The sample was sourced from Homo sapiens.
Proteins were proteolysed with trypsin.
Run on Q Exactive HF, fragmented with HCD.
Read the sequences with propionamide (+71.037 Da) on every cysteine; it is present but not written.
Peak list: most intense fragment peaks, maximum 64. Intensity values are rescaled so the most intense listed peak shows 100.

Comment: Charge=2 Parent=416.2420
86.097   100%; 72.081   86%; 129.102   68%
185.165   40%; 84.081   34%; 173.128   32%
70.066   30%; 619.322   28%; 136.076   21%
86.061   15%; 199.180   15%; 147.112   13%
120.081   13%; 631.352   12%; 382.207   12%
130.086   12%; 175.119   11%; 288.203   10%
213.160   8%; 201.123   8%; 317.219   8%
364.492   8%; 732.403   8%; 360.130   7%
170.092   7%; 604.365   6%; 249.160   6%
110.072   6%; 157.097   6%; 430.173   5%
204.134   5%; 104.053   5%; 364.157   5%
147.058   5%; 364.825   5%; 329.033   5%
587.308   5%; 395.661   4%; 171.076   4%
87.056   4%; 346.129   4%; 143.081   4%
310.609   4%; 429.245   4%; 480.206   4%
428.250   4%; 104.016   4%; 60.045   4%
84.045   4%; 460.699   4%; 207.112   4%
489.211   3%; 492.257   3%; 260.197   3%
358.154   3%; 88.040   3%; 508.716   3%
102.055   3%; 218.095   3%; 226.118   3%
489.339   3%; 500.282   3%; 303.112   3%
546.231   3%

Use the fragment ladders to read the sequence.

Taking the precursor at m/z 416.2420 with its charge of 2+, we get a neutral mass of 830.469 Da.

y fragments, read from the C-terminus, starting with one water and one proton (19.018):
y1 147.112: +128.094 = K
y2 260.197: +113.085 = L/I
y3 317.219: +57.022 = G
y5 619.322: +302.103 = a gap that could be C(+71.04) + Q
y6 732.403: +113.081 = L/I
From the last y ion to the intact peptide (MH+): 99.07 = V

So far the sequence reads VL(302.103 Da)GLK, with masses in place of the unread parts. L = Leu or Ile.

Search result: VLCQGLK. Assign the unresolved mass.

C[Propionamide]Q weighs 302.105, for the gap of 302.103.
Peptide mass: 830.468 Da (calculated).

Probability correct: 98%
Peak assignments:
mz,ion
147.112,y1
260.197,y2
317.219,y3
619.322,y5
732.403,y6
213.160,b2
129.102,y1-H2O
130.086,y1-NH3
428.250,y4-NH3
185.165,a2
303.112,CQ internal
360.130,CQG internal
72.081,imm V
84.045,imm Q-NH3
84.081,imm K-NH3
86.097,imm L/I